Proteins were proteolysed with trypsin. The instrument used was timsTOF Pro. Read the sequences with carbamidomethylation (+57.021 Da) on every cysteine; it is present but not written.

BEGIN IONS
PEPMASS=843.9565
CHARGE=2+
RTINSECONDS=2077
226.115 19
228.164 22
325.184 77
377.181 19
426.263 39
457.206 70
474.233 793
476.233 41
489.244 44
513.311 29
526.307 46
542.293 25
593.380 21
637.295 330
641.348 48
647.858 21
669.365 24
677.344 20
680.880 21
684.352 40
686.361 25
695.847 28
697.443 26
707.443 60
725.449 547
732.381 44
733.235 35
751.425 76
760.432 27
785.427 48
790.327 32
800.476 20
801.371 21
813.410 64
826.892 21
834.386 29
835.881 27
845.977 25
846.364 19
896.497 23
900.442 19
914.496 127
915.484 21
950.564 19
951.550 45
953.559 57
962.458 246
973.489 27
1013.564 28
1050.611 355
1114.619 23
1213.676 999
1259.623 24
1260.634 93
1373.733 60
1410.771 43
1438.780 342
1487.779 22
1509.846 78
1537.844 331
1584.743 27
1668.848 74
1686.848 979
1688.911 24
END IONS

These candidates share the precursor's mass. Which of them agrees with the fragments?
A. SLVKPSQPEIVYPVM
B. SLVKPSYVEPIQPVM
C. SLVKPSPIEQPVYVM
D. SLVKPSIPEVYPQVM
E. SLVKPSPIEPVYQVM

It is D, SLVKPSIPEVYPQVM.

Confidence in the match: 99%
What each peak is: internal PQ (226.115), internal PQV (325.184), y3 (377.181), y4-NH3 (457.206), y4 (474.233), y5 (637.295), b7-H2O (707.443), b7 (725.449), b9 (951.550), y8 (962.458), b10 (1050.611), b11 (1213.676), y11 (1259.623), b13 (1438.780), a14 (1509.846), b14 (1537.844)